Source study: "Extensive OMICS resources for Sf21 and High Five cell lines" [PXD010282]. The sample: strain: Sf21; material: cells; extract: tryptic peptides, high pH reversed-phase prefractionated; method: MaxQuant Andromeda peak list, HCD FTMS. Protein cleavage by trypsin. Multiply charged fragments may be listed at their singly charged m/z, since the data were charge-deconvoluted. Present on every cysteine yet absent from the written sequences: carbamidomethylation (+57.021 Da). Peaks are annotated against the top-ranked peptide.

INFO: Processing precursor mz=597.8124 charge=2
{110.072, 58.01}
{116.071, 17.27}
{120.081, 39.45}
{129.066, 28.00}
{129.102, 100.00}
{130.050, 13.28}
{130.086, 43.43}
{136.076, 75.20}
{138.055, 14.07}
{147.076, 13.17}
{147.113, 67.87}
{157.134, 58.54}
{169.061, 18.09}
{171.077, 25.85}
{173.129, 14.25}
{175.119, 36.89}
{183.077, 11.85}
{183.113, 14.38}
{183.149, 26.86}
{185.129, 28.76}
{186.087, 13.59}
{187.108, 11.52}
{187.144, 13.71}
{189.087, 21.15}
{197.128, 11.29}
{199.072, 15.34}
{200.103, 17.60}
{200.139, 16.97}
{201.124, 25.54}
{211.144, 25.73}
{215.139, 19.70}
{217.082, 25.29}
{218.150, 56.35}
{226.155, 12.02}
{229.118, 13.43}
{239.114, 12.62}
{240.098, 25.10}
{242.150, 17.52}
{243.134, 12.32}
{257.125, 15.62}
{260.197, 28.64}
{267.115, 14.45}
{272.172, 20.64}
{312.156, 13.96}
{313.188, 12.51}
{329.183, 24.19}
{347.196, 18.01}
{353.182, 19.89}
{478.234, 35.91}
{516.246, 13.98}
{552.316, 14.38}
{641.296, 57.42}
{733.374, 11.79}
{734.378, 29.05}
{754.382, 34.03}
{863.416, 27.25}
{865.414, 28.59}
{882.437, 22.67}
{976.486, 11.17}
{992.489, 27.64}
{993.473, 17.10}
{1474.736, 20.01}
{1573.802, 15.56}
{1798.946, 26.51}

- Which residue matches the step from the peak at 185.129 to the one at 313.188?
  Gap of 128.059 observed, consistent with residue mass 128.059 for glutamine (Q).

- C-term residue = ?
  That is lysine (K).

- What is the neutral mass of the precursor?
  The m/z less the proton mass (1.00728), all multiplied by 2, is 1193.610 Da.

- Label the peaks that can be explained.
  147.11 is y1 +K; 218.15 is y2 +A; 347.20 is y3 +E; 478.23 is y4 +M; 641.30 is y5 +Y; 754.38 is y6 +I; 882.44 is y7 +Q; 185.13 is b2 +LA; 313.19 is b3 +Q; 129.10 is y1-H2O; 130.09 is y1-NH3; 200.14 is y2-H2O; 201.12 is y2-NH3; 329.18 is y3-H2O; 865.41 is y7-NH3; 992.49 is y8-H2O; 993.47 is y8-NH3; 157.13 is a2; 136.08 is imm. Y

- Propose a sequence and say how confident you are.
  LAQQIYMEAK
Estimated confidence: near certain

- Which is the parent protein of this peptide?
  RNA helicase (LOC118269051, A0A9R0F0L9, Spodoptera frugiperda), residues 348 to 357; the same sequence is also encoded elsewhere (other genes: 3).

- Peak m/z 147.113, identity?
  What appears at m/z 147.113 is y1, namely the last residue (K), charge 1+.

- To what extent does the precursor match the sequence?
  The calculated m/z equals 597.8130; accordingly, the error equals -1.0 ppm.

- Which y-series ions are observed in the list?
  y1, y2, y3, y4, y5, y6 and y7.